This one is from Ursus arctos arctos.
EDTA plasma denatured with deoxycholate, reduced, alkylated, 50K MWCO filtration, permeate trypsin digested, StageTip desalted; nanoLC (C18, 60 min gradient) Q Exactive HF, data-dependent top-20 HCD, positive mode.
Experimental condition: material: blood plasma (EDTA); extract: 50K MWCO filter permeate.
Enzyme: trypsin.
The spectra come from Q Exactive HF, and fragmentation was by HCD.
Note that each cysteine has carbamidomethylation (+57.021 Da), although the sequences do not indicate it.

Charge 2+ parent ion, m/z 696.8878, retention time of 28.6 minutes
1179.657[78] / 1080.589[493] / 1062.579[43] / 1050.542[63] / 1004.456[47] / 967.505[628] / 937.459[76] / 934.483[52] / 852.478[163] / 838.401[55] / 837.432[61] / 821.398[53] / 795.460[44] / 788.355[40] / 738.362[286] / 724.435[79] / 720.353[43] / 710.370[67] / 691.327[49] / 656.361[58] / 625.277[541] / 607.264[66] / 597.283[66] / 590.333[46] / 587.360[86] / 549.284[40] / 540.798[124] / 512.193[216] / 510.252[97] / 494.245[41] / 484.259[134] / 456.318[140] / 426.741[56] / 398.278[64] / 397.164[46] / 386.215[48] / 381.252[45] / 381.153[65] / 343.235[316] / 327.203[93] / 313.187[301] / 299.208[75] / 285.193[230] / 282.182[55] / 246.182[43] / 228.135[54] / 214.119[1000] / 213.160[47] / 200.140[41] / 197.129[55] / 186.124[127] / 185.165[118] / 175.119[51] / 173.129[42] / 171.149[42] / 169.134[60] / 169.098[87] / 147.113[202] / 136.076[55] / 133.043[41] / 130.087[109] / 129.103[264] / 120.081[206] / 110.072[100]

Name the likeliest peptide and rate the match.
GGVVLN(+0.98)GAHMLPVK - 99%

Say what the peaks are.
  110.07 imm. H
  129.10 y(1)-H2O
  130.09 y(1)-NH3
  147.11 y(1)
  169.13 int PV-CO
  185.17 int VL-CO
  186.12 a(3)
  197.13 int PV
  213.16 int VL
  214.12 b(3)
  246.18 y(2)
  285.19 a(4)
  313.19 b(4)
  343.24 y(3)
  381.15 int N(+0.98)GAH
  397.16 int GAHM
  426.74 y(8)²⁺
  456.32 y(4)
  484.26 y(9)²⁺
  540.80 y(10)²⁺
  587.36 y(5)
  590.33 y(11)²⁺
  795.46 y(7)
  852.48 y(8)
  937.46 b(10)
  967.51 y(9)
  1050.54 b(11)
  1080.59 y(10)
  1179.66 y(11)

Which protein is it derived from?
Alpha-2-macroglobulin (A2M, A0A452R4E0, Ursus americanus), residues 525 to 538 (other genes whose proteins hold it: 2).

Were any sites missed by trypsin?
No.

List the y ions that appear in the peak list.
y1, y2, y3, y4, y5, y7, y8, y9, y10 and y11.

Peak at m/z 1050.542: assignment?
That peak, m/z 1050.542, is b(11): the first 11 residues (GGVVLNGAHML), charge 1+.